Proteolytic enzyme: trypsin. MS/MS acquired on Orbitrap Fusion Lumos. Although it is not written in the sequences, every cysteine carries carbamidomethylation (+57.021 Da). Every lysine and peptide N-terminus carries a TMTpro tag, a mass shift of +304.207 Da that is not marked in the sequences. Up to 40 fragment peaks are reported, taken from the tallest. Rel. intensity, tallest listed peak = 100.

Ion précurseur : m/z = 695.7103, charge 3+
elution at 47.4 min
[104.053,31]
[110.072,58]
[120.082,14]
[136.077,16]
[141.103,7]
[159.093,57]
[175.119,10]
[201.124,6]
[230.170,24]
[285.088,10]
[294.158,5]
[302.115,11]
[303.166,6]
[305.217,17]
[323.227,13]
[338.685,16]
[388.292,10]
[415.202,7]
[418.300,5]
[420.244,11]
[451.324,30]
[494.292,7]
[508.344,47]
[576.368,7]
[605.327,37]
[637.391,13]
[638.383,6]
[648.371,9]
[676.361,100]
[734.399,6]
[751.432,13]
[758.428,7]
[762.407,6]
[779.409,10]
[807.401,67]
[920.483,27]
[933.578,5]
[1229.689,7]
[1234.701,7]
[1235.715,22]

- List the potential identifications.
  DGQAMLWDLNEGK - strong, 90%

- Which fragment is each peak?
  * 451.324 = y1
* 508.344 = y2
* 637.391 = y3
* 751.432 = y4
* 420.244 = b1
* 605.327 = b3
* 676.361 = b4
* 807.401 = b5
* 920.483 = b6
* 734.399 = y4-NH3
* 648.371 = a4
* 779.409 = a5
* 302.115 = WD internal
* 415.202 = LWD internal
* 104.053 = imm. M
* 159.093 = imm. W
* 305.217 = whole tag

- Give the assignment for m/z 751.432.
  m/z 751.432 is due to y4, that is, the last 4 residues (NEGK), charge 1+.

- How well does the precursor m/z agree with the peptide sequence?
  Referenced to the computed m/z of 695.7025, the error is +11.2 ppm.

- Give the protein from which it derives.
  Small ribosomal subunit protein RACK1 (Rack1, P68040), residues 213 to 225.